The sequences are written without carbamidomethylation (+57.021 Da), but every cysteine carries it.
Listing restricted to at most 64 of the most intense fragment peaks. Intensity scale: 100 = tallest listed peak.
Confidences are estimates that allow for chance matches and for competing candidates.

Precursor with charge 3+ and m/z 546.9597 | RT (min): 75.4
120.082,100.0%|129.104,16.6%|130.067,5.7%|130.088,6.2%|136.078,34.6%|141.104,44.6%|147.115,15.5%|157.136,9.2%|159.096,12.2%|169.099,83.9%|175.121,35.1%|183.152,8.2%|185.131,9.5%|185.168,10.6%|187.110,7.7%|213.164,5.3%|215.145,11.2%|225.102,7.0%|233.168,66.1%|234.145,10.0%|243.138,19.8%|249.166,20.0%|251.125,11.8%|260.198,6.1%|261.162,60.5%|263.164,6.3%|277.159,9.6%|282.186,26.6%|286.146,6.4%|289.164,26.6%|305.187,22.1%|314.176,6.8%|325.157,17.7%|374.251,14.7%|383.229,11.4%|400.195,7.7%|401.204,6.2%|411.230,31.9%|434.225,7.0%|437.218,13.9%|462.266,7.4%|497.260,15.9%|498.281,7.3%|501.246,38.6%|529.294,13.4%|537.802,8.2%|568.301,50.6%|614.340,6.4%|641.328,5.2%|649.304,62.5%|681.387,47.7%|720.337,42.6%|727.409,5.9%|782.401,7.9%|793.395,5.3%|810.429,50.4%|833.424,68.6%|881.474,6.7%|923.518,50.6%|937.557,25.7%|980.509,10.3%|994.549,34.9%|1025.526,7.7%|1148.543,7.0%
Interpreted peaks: {"175.121": "y1", "289.164": "y2", "501.246": "y4", "251.125": "y4(2+)", "614.340": "y5", "727.409": "y6", "937.557": "y8", "537.802": "y9(2+)", "1025.526": "b9", "529.294": "y9-17(2+)", "782.401": "y13-18(2+)", "120.082": "immonium F", "159.096": "immonium W"}
Proposed sequence: GSFWSHPLLIPDNR
Posterior probability: 99%
Mods: none
Molecular formula: C76H111N21O20
Calculated mass: 1637.8314 Da
Mass error: +15.8 ppm
Explained intensity: 21%
Bonds covered: 7 of 13
Precursor neutral mass: 1637.857 Da
Specificity: one end was not made by the enzyme

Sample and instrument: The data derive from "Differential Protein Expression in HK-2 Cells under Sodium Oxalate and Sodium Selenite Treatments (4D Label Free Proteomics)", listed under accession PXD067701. The sample was taken from Homo sapiens. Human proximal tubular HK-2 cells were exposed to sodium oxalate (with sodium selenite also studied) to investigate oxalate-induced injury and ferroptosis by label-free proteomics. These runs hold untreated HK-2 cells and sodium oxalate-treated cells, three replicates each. Conditions of this sample: strain: HK-2; material: cells; treatment: sodium oxalate. Peptides were produced with trypsin as the protease. Note that the data were acquired on Q Exactive with HCD fragmentation.